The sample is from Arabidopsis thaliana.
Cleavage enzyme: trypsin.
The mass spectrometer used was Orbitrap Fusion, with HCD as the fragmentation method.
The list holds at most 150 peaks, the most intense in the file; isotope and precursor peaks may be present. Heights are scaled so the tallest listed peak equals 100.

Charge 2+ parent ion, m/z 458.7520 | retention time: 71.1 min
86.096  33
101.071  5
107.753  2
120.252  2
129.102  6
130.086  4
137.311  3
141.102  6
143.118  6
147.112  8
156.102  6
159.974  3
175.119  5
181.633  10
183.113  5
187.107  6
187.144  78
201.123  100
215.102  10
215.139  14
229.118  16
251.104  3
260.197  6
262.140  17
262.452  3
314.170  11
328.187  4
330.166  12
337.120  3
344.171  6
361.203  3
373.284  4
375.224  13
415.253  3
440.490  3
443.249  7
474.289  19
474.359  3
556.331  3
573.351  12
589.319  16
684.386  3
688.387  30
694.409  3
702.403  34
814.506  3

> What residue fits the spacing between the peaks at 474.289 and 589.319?
Peak-to-peak difference 115.030; matches aspartate (D), residue mass 115.027.

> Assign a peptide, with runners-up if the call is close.
DIVDVLDK (95%)

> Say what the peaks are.
86.096 Imm-L/I; 129.102 y_1-H2O; 130.086 y_1-NH3; 147.112 y_1; 187.107 int(VD-CO); 201.123 a_2; 215.102 int(VD); 229.118 b_2; 262.140 y_2; 314.170 int(VDV); 328.187 b_3; 375.224 y_3; 474.289 y_4; 589.319 y_5; 688.387 y_6

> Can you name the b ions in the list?
b2 and b3.

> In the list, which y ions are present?
y1, y2, y3, y4, y5 and y6.